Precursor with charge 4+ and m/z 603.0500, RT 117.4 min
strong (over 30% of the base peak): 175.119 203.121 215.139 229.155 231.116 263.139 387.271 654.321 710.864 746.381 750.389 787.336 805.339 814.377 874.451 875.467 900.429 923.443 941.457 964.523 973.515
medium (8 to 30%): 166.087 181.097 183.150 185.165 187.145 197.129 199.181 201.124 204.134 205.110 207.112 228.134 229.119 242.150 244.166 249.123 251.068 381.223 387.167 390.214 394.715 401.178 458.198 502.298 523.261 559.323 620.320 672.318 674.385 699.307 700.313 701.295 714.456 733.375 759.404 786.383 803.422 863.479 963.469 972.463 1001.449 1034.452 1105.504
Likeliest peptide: EFQREDIALNYRDAEGDLVR (90%)
Mods: none
Calculated monoisotopic mass: 2408.1721 Da
Error: -0.5 ppm
Matched intensity: 27%
Bond coverage: 8 of 19
Protein: Neutrophil cytosol factor 4 (NCF4, Q15080)
Protein positions: 277-296
Species: Homo sapiens
Observed mass: 2408.171 Da
Residues whose order the peaks leave open: E1-I7, N10-D13, A14-E15, L18-V19
Matched peaks: 175.119: y(1); 249.123: a(2); 387.167: b(3)-H2O; 387.271: y(3); 401.178: internal-RED; 502.298: y(4); 559.323: y(5); 654.321: y(11)²⁺; 710.864: y(12)²⁺; 746.381: y(13)²⁺; 759.404: y(7); 787.336: b(6)-H2O; 900.429: b(7)-H2O

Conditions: organism=Homo sapiens. Conditions of this sample: material: colon mucosa biopsy (sigmoid); clinical group: ulcerative colitis (non-inflamed tissue); method: nanoLC C18, Q Exactive Plus, positive DDA, label-free. Proteolysis: trypsin. Fragmentation was done with HCD.